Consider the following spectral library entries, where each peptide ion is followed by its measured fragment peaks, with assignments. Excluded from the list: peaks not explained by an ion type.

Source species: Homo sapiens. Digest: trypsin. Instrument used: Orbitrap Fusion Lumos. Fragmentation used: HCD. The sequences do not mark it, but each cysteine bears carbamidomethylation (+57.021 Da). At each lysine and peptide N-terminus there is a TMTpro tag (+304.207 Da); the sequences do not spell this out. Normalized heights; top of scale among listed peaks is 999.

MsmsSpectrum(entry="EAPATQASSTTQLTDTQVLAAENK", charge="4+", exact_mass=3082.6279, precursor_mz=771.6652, mz_array=[212.103, 230.113, 305.214, 434.257, 451.320, 505.294, 565.363, 673.384, 676.395, 694.406, 748.417, 756.421, 765.443, 774.432, 819.454, 836.480, 902.490, 949.563, 973.527, 1048.632, 1060.559, 1147.591], intensity_array=[136, 330, 125, 178, 477, 999, 851, 902, 102, 683, 78, 213, 829, 425, 81, 769, 312, 472, 308, 176, 229, 100], ann=["internal TQ-H2O", "internal TQ", "cleaved tag", "b1+", "y1+", "b2+", "y2+", "b4+", "y3-H2O+", "y3+", "y4-NH3+", "b5-H2O+", "y4+", "b5+", "y5-NH3+", "y5+", "b6+", "y6+", "b7+", "y7+", "b8+", "b9+"])
Confidence: near certain, 99%

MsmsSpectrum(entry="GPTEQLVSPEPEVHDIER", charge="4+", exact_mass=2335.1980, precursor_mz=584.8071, mz_array=[157.097, 175.119, 185.092, 199.107, 227.102, 296.124, 314.135, 326.171, 335.169, 362.236, 384.703, 400.217, 417.246, 497.751, 532.272, 532.341, 542.326, 553.267, 560.337, 610.799, 654.315, 661.384, 669.331, 689.379, 768.399, 789.443, 817.437, 897.442, 930.521, 994.494, 1123.536, 1220.590, 1307.621], intensity_array=[135, 100, 74, 291, 297, 51, 104, 78, 63, 352, 75, 85, 171, 756, 149, 50, 293, 191, 384, 144, 150, 64, 292, 423, 208, 65, 646, 104, 120, 999, 119, 148, 60], ann=["internal SP-CO", "y1+", "internal SP", "internal PT", "internal PE", "internal SPE-H2O", "internal SPE", "internal PEV", "y5++", "b1+", "y6++", "y3-NH3+", "y3+", "y8++", "y4+", "a3+", "b3-H2O+", "y9-H2O++", "b3+", "y10++", "y11++", "a4+", "y5+", "b4+", "y6+", "a5+", "b5+", "y7+", "b6+", "y8+", "y9+", "y10+", "y11+"])
Confidence: near certain, 99%

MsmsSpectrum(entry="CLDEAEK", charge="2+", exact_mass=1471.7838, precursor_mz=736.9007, mz_array=[305.214, 437.250, 451.320, 465.246, 578.329, 580.363, 651.400, 693.357, 727.898, 780.443, 822.399, 893.437, 895.470, 1008.554, 1022.480], intensity_array=[561, 140, 999, 504, 187, 406, 617, 983, 132, 543, 653, 550, 423, 317, 726], ann=["cleaved tag", "a1+", "y1+", "b1+", "b2+", "y2+", "y3+", "b3+", "p-H2O++", "y4+", "b4+", "b5+", "y5+", "y6+", "b6+"])
Confidence: near certain, 99%

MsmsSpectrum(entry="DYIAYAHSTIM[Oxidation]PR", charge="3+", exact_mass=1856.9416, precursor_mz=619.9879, mz_array=[110.071, 136.076, 209.103, 255.145, 272.171, 397.219, 420.213, 420.241, 429.218, 569.340, 583.305, 598.655, 633.338, 656.372, 668.394, 696.389, 720.370, 767.426, 793.431, 857.429, 864.468, 902.495, 928.467, 930.490, 1001.526, 1027.531, 1091.529, 1098.569, 1162.567], intensity_array=[551, 626, 88, 126, 79, 129, 95, 260, 171, 175, 630, 130, 143, 653, 75, 493, 466, 999, 452, 184, 312, 114, 108, 350, 385, 184, 74, 193, 77], ann=["imm(H)", "imm(Y)", "internal AH", "y2-NH3+", "y2+", "y7-CH4SO++", "y7-H2O++", "b1+", "y7++", "y5-CH4SO+", "b2+", "p-CH4SO+++", "y5+", "y6-CH4SO+", "a3+", "b3+", "y6+", "b4+", "y7-CH4SO+", "y7+", "y8-CH4SO+", "a5+", "y8+", "b5+", "b6+", "y9-CH4SO+", "y9+", "y10-CH4SO+", "y10+"])
Confidence: near certain, 99%

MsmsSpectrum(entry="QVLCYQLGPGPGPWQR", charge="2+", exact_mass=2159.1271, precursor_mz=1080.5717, mz_array=[433.273, 532.341, 645.425, 740.383, 805.456, 894.457, 934.452, 951.478, 968.518, 1064.562, 1072.057, 1096.577, 1192.620, 1209.661, 1266.683, 1355.684, 1515.714, 1628.797, 1727.865], intensity_array=[999, 706, 427, 246, 233, 491, 227, 847, 242, 495, 262, 539, 303, 379, 306, 325, 519, 538, 324], ann=["b1+", "b2+", "b3+", "y6+", "b4+", "y8+", "y9-NH3+", "y9+", "b5+", "y10+", "p-NH3++", "b6+", "y11+", "b7+", "b8+", "y12+", "y13+", "y14+", "y15+"])
Confidence: near certain, 99%